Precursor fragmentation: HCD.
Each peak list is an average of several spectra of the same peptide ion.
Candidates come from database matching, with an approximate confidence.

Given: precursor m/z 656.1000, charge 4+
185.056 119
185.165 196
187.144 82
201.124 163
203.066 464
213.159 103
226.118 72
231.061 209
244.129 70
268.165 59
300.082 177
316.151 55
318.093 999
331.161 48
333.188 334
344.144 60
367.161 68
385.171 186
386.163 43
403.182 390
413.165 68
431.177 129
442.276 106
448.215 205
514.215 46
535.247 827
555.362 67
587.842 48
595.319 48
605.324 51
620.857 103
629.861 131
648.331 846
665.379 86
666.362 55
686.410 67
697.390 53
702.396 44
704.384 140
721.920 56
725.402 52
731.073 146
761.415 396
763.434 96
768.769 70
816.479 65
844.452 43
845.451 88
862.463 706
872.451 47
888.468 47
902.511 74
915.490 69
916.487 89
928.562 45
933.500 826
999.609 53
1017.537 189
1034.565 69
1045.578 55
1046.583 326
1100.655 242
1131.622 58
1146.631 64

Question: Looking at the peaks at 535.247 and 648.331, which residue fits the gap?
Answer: The gap amounts to 113.084; the matching residue is leucine or isoleucine (L/I) at residue mass 113.084.

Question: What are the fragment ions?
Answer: y3 = 333.188, y4 = 448.215, y5 = 535.247, y6 = 648.331, y7 = 761.415, y8 = 862.463, y9 = 933.500, y10 = 1046.583, y11++ = 587.842, y19++ = 1045.578, y19+++ = 697.390, y20+++ = 731.073, y21+++ = 768.769, y23+++ = 845.451, b2 = 203.066, b3 = 318.093, b4 = 431.177, b8 = 872.451, b20+++ = 725.402, y8-H2O = 844.452, y9-H2O = 915.490, b2-H2O = 185.056, b3-H2O = 300.082, b4-H2O = 413.165, b5-H2O = 514.215, a4 = 403.182, internal LS = 201.124, internal N[+0.9840]D = 231.061, internal DK = 244.129, internal LSD = 316.151, internal SDK = 331.161, internal N[+0.9840]DI = 344.144, internal TALR = 442.276

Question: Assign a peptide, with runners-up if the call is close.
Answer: SN[+0.9840]DITALRPYLSDKLATLLSDASR
Estimated probability: 0.99
Runners-up: none

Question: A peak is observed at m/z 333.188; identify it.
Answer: The m/z 333.188 peak is y3, meaning the last 3 residues (ASR), charge 1+.